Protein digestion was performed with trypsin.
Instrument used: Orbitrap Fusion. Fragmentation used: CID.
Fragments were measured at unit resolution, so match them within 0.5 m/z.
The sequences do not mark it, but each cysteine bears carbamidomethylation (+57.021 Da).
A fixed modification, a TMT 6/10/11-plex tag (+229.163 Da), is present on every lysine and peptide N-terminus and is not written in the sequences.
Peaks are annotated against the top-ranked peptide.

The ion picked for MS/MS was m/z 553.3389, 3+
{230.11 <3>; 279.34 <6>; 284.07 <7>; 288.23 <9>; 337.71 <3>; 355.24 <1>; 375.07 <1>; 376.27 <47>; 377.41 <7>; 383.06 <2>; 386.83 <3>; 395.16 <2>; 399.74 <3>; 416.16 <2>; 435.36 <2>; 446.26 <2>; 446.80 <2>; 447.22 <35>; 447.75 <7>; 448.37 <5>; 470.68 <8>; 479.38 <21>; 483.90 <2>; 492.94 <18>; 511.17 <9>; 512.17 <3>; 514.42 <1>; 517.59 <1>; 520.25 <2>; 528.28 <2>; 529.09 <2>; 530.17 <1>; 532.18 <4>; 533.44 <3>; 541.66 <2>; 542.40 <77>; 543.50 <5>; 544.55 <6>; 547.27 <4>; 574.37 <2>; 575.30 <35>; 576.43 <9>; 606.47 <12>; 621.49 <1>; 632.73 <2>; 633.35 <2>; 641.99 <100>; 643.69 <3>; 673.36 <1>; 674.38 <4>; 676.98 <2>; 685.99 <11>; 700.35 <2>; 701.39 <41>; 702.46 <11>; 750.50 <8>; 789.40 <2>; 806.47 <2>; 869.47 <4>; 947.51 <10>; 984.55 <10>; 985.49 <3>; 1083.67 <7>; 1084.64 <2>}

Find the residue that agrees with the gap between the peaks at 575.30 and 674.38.
The gap is 99.08, which matches valine (V), residue mass 99.07.

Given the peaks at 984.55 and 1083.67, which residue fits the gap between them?
The residue matching the gap of 99.12 is valine (V), residue mass 99.07.

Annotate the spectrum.
- 376.27: y1 +K
- 447.22: y2 +A
- 575.30: y3 +Q
- 288.23: y3²⁺
- 674.38: y4 +V
- 337.71: y4²⁺
- 479.38: y7²⁺ +PAD
- 701.39: b5
- 399.74: b6²⁺ +P
- 869.47: b7 +A
- 984.55: b8 +D
- 492.94: b8²⁺
- 1083.67: b9 +V
- 542.40: b9²⁺
- 606.47: b10²⁺ +Q
- 641.99: b11²⁺ +A
- 483.90: b8-H2O²⁺
- 533.44: b9-H2O²⁺
- 377.41: y1 13C
- 576.43: y3 13C
- 702.46: b5 13C
- 985.49: b8 13C
- 1084.64: b9 13C

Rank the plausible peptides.
AVSTLPADVQAK
How sure: 0.99
Competing matches: -

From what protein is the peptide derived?
Cell division protein DamX (damX, Q8X826), residues 402 to 413.

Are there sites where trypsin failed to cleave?
No missed cleavages.

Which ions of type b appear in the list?
b5, b6, b7, b8, b9, b10 and b11.